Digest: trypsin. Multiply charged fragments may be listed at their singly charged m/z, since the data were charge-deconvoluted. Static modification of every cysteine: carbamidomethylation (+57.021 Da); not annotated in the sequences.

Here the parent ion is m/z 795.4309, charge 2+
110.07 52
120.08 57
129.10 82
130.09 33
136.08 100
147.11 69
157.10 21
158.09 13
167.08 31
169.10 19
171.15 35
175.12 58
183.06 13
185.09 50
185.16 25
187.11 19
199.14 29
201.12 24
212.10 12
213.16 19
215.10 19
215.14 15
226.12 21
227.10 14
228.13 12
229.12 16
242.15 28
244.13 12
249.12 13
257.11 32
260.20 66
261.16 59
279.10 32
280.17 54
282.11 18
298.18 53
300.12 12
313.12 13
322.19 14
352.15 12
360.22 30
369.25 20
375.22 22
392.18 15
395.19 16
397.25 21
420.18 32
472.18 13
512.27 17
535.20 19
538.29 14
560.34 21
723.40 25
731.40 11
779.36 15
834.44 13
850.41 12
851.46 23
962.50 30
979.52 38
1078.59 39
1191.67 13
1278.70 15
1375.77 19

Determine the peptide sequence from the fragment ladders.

Given a precursor m/z of 795.4309 and a charge of 2+, the neutral mass equals 1588.847 Da.

Series: y; read from: C-terminus; start: water plus a proton (19.018):
y1 147.11: +128.09 = K
y2 261.16: +114.05 = N
y3 360.22: +99.06 = V
y5 560.34: +200.12 = a mass that would fit L/I + S, or T + V
y6 723.40: +163.06 = Y
y7 851.46: +128.06 = Q
y8 979.52: +128.06 = Q
y9 1078.59: +99.07 = V
y10 1191.67: +113.08 = L/I
y11 1278.70: +87.03 = S
y12 1375.77: +97.07 = P
How far from the last y ion to MH+? 214.08 = a mass that would fit D + V

Stepping through the b ions from the N-terminus, beginning from a proton (1.007):
b2 215.10: +214.09 = a mass that would fit D + V
b? 512.27: +297.17 = residues not identified by this step

That gives {214.09}PSLVQQY{200.12}VNK; these steps do not settle the rest. L is written for L/I.

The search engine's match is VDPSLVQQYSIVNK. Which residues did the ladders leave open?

Gap 214.09 -> VD (214.095)
Gap 200.12 -> SI (200.116)
Its calculated mass is 1588.846 Da, and the precursor gives 1588.847.

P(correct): 99%
Matched peaks: 147.11 y1; 261.16 y2; 360.22 y3; 560.34 y5; 723.40 y6; 851.46 y7; 979.52 y8; 1078.59 y9; 1191.67 y10; 1278.70 y11; 1375.77 y12; 215.10 b2; 512.27 b5; 129.10 y1-H2O; 130.09 y1-NH3; 244.13 y2-NH3; 834.44 y7-NH3; 962.50 y8-NH3; 187.11 a2; 280.17 internal PSL-H2O; 282.11 internal DPS-H2O; 298.18 internal PSL; 300.12 internal DPS; 397.25 internal PSLV; 136.08 imm. Y